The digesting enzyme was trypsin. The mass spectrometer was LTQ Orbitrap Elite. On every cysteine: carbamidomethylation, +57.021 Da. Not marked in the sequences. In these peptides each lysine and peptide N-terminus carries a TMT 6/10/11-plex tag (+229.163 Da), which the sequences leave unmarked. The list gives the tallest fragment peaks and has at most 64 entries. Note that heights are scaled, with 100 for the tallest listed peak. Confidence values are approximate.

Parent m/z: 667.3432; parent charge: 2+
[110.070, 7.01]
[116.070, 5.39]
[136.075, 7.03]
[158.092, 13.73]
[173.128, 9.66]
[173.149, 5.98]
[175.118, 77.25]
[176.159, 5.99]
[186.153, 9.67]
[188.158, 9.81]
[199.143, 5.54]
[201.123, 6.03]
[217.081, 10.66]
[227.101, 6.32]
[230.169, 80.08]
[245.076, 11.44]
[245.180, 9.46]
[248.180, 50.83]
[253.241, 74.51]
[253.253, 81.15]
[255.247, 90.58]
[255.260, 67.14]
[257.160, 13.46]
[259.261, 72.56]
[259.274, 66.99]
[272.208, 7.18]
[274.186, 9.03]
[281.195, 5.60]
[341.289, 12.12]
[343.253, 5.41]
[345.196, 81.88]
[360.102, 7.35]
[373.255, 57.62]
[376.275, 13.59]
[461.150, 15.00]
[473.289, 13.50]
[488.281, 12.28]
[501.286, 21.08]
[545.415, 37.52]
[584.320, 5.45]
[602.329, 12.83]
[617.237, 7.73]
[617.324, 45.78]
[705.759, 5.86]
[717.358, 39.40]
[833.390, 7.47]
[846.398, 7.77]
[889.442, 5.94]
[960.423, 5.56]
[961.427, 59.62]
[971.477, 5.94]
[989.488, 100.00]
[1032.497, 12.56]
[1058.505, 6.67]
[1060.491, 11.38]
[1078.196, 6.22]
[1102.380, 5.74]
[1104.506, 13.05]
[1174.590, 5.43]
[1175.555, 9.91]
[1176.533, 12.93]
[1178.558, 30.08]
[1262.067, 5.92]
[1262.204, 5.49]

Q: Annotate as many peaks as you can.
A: y1+ = 175.118, y2+ = 274.186, y3+ = 373.255, y4+ = 488.281, y5+ = 617.324, y7+ = 833.390, y9+ = 989.488, b1+ = 345.196, b3+ = 501.286, b4+ = 602.329, b5+ = 717.358, b6+ = 846.398, b7+ = 961.427, b8+ = 1060.491, y1-NH3+ = 158.092, y2-NH3+ = 257.160, y9-H2O+ = 971.477, b4-H2O+ = 584.320, a3+ = 473.289, a8+ = 1032.497, int. DED = 360.102, int. TDED = 461.150, tag ion = 230.169

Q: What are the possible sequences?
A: N[Deamidated]GVTDEDVVR
Probability: 99%

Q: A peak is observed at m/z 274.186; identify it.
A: m/z 274.186 is y2+: the last 2 residues (VR), charge 1+.

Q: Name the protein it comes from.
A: Ubiquinol-cytochrome c reductase core subunit 2 (MGAL_10B022994, A0A8B6BL03), residues 371 to 380 (other genes whose proteins hold it: 1).